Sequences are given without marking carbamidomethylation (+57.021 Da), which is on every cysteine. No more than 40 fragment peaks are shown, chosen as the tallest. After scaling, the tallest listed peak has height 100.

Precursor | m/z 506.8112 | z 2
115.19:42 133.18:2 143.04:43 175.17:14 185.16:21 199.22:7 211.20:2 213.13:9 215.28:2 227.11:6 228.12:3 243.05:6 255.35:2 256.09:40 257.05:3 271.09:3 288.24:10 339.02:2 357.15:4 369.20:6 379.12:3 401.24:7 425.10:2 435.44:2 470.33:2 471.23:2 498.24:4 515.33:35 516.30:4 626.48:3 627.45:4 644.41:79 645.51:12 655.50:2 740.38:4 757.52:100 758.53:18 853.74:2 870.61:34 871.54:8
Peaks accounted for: y1+ at 175.17, y2+ at 288.24, y3+ at 401.24, y4+ at 515.33, y5+ at 644.41, y6+ at 757.52, y7+ at 870.61, b1+ at 143.04, b2+ at 256.09, b3+ at 369.20, y2-NH3+ at 271.09, y5-H2O+ at 626.48, y5-NH3+ at 627.45, y6-NH3+ at 740.38, a1+ at 115.19, a4+ at 470.33, y4+ M+1 at 516.30, y5+ M+1 at 645.51, y6+ M+1 at 758.53, y7+ M+1 at 871.54
Proposed sequence: [Carbamyl]-VILENLLR
Confidence: 90%
Lower-ranked matches: none in contention
Mods: carbamylation on the N-terminus
Molecular formula: C45H81N13O13
Precursor error: +0.2 ppm
Explained intensity: 84%
Backbone bonds with an ion: 7 of 7
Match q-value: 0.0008
Precursor neutral mass: 1011.608 Da

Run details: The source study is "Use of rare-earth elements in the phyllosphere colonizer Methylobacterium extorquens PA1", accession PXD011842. Sample organism: Methylorubrum extorquens PA1. The sample: strain: PA1; material: bacterial cells. Enzyme used for proteolysis: trypsin. Fragmentation by HCD; spectra measured on Orbitrap Fusion. Low-resolution MS/MS; allow 0.5 m/z on fragment masses.